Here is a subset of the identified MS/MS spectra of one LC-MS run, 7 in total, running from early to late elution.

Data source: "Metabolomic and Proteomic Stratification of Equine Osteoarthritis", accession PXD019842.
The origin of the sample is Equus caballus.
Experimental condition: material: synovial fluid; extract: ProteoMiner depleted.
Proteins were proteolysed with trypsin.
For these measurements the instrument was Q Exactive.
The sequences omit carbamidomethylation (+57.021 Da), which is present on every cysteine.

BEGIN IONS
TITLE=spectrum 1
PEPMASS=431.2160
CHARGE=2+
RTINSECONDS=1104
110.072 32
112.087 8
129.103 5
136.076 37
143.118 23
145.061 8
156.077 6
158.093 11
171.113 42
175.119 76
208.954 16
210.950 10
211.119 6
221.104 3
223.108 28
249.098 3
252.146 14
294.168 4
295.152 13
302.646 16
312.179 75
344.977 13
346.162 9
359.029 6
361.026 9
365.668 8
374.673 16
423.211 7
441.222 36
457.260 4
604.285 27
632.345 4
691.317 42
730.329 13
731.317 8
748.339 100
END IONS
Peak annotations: 110.072 = immonium H | 112.087 = immonium R-NH3 | 136.076 = immonium Y | 143.118 = a_2+ | 145.061 = internal GS | 158.093 = y_1-NH3+ | 171.113 = b_2+ | 175.119 = y_1+ | 294.168 = y_2-H2O+ | 295.152 = y_2-NH3+ | 302.646 = y_4++ | 312.179 = y_2+ | 346.162 = y_5++ | 365.668 = y_6-H2O++ | 374.673 = y_6++ | 423.211 = y_3-H2O+ | 441.222 = y_3+ | 604.285 = y_4+ | 691.317 = y_5+ | 730.329 = y_6-H2O+ | 731.317 = y_6-NH3+ | 748.339 = y_6+
Likeliest peptide: LGSYEHR [99%]
Chemical formula: C37H56N12O12 | Calculated monoisotopic mass: 860.4141 Da | Mass error: +3.9 ppm | Share of listed intensity explained: 83%

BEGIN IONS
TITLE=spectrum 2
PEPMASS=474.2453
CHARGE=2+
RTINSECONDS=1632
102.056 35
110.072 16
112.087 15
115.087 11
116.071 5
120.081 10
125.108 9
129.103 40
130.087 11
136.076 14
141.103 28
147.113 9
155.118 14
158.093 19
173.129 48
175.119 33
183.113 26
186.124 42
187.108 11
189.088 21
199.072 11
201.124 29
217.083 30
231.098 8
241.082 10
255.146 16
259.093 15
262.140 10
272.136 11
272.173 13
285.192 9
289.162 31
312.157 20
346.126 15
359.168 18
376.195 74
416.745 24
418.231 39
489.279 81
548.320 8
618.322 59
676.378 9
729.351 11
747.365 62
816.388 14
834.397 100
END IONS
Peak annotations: 102.056 = immonium E | 112.087 = immonium R-NH3 | 158.093 = y_1-NH3+ | 173.129 = a_2+ | 175.119 = y_1+ | 183.113 = b_2-H2O+ | 189.088 = internal SE-CO | 199.072 = internal SE-H2O | 201.124 = b_2+ | 217.083 = internal SE | 231.098 = internal EE-CO | 241.082 = internal EE-H2O | 259.093 = internal EE | 272.136 = y_3-NH3+ | 289.162 = y_3+ | 312.157 = b_3-H2O+ | 346.126 = internal SEE | 359.168 = y_4-NH3+ | 376.195 = y_4+ | 489.279 = y_5+ | 618.322 = y_6+ | 729.351 = y_7-H2O+ | 747.365 = y_7+ | 816.388 = y_8-H2O+ | 834.397 = y_8+
Likeliest peptide: LSEELSGGR [99%]
Chemical formula: C38H66N12O16 | Calculated monoisotopic mass: 946.4720 Da | Mass error: +4.3 ppm | Share of listed intensity explained: 70%

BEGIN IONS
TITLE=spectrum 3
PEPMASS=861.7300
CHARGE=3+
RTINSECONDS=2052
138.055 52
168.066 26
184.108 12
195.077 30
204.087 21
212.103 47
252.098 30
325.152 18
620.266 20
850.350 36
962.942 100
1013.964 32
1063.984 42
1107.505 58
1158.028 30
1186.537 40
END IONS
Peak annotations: 184.108 = a_2+ | 195.077 = b_2-NH3+ | 212.103 = b_2+ | 252.098 = b_3-NH3+ | 620.266 = y_5+ | 850.350 = y_7+ | 962.942 = y_18++ | 1063.984 = y_20++ | 1107.505 = y_21++ | 1158.028 = y_22++ | 1186.537 = y_23++
Likeliest peptide: NPGTSTTPGRPNPGGVQDTEMGPCR [90%]
Chemical formula: C103H167N35O39S2 | Calculated monoisotopic mass: 2582.1602 Da | Mass error: +3.1 ppm | Share of listed intensity explained: 75%

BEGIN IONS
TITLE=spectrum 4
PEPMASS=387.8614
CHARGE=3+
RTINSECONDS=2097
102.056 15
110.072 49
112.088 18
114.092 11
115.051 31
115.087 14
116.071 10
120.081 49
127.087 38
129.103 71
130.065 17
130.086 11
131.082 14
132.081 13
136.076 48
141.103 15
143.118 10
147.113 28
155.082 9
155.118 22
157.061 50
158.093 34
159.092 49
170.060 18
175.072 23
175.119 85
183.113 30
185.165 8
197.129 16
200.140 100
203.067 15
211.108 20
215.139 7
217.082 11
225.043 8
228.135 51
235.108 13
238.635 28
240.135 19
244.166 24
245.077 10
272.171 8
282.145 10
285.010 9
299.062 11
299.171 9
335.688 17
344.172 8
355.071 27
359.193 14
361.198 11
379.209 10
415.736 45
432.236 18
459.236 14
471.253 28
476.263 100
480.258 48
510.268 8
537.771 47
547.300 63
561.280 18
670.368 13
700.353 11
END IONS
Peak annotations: 102.056 = immonium E | 112.088 = immonium R-NH3 | 158.093 = y_1-NH3+ | 159.092 = immonium W | 175.072 = a_2+ | 175.119 = y_1+ | 203.067 = b_2+ | 344.172 = y_2-NH3+ | 359.193 = y_5++ | 361.198 = y_2+ | 415.736 = y_6++ | 432.236 = y_3+ | 471.253 = y_7-H2O++ | 480.258 = y_7++ | 537.771 = y_8++ | 561.280 = y_4+ | 700.353 = y_5-NH3+
Likeliest peptide: SDELREAWR [99%]
Chemical formula: C49H76N16O17 | Calculated monoisotopic mass: 1160.5574 Da | Mass error: +4.2 ppm | Share of listed intensity explained: 29% | Protein match: Glucose-6-phosphate 1-dehydrogenase (G6PD, F7DMG5) | Organism: Equus caballus

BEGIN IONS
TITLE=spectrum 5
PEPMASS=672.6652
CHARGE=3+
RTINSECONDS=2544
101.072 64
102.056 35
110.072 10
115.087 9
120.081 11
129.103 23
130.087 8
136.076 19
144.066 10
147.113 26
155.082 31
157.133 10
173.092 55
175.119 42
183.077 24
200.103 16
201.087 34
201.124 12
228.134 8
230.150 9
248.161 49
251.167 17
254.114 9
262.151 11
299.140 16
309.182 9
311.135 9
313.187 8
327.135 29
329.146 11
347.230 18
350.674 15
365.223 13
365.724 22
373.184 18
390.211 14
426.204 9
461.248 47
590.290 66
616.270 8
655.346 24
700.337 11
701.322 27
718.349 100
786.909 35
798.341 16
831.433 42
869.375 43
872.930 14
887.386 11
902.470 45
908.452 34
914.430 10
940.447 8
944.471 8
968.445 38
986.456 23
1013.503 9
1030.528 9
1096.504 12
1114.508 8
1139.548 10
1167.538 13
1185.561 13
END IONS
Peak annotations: 101.072 = immonium Q | 102.056 = a_1+ | 173.092 = a_2+ | 175.119 = y_1+ | 183.077 = b_2-H2O+ | 200.103 = internal QA | 201.087 = b_2+ | 228.134 = internal VQ | 254.114 = b_3-H2O+ | 262.151 = y_2+ | 311.135 = b_4-H2O+ | 313.187 = internal QAL | 329.146 = b_4+ | 350.674 = y_6-H2O++ | 373.184 = y_3-NH3+ | 390.211 = y_3+ | 461.248 = y_4+ | 590.290 = y_5+ | 700.337 = y_6-H2O+ | 701.322 = b_7+ | 718.349 = y_6+ | 786.909 = y_14++ | 798.341 = b_8-H2O+ | 831.433 = y_7+ | 869.375 = b_9-H2O+ | 872.930 = y_16++ | 887.386 = b_9+ | 902.470 = y_8+ | 908.452 = y_17++ | 968.445 = b_10-H2O+ | 986.456 = b_10+ | 1013.503 = y_9-NH3+ | 1030.528 = y_9+ | 1096.504 = b_11-H2O+ | 1114.508 = b_11+ | 1167.538 = b_12-H2O+ | 1185.561 = b_12+
Likeliest peptide: EAAGDTRDAVQALQEAQSR [99%]
Chemical formula: C80H134N28O33 | Calculated monoisotopic mass: 2014.9668 Da | Mass error: +3.4 ppm | Share of listed intensity explained: 70% | Protein match: C-type lectin domain family 11 member A (CLEC11A, A0A9L0TE40) | Organism: Equus caballus

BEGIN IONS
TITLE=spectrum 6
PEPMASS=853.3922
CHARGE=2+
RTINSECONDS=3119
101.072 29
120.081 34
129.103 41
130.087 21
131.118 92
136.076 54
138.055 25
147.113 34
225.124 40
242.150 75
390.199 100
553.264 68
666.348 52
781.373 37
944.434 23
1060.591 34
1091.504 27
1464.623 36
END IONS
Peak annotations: 101.072 = immonium Q | 120.081 = immonium F | 129.103 = y_1-H2O+ | 130.087 = y_1-NH3+ | 136.076 = immonium Y | 147.113 = y_1+ | 225.124 = b_2-NH3+ | 242.150 = b_2+ | 390.199 = y_4+ | 553.264 = y_5+ | 666.348 = y_6+ | 781.373 = y_7+ | 944.434 = y_8+ | 1091.504 = y_9+ | 1464.623 = y_13+
Likeliest peptide: IQNSGDFYDLYGGEK [99%]
Chemical formula: C76H108N18O27 | Calculated monoisotopic mass: 1704.7631 Da | Mass error: +3.9 ppm | Share of listed intensity explained: 82% | Protein match: Tyrosine-protein phosphatase non-receptor type (PTPN6, F6U9W6) | Organism: Equus caballus

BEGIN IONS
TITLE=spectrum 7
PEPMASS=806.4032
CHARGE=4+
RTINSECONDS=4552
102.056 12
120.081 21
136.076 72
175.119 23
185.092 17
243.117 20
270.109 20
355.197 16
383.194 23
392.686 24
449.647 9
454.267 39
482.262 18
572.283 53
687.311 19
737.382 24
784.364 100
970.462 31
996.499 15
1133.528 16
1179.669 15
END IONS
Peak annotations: 102.056 = immonium E | 120.081 = immonium F | 136.076 = immonium Y | 175.119 = y_1+ | 185.092 = internal PS | 270.109 = internal PDG | 355.197 = internal GLPS | 383.194 = internal PDGL | 392.686 = y_6++ | 454.267 = a_5+ | 482.262 = b_5+ | 572.283 = y_4+ | 687.311 = y_5+ | 737.382 = b_8+ | 784.364 = y_6+ | 970.462 = y_8+ | 1133.528 = y_9+
Likeliest peptide: VPDGLPSALEQLYLEHNNVYSVPDSYFR [90%]
Chemical formula: C147H216N36O46 | Calculated monoisotopic mass: 3221.5669 Da | Mass error: +5.2 ppm | Share of listed intensity explained: 90% | Protein match: Fibromodulin (FMOD, A0A9L0QXV6) | Organism: Equus caballus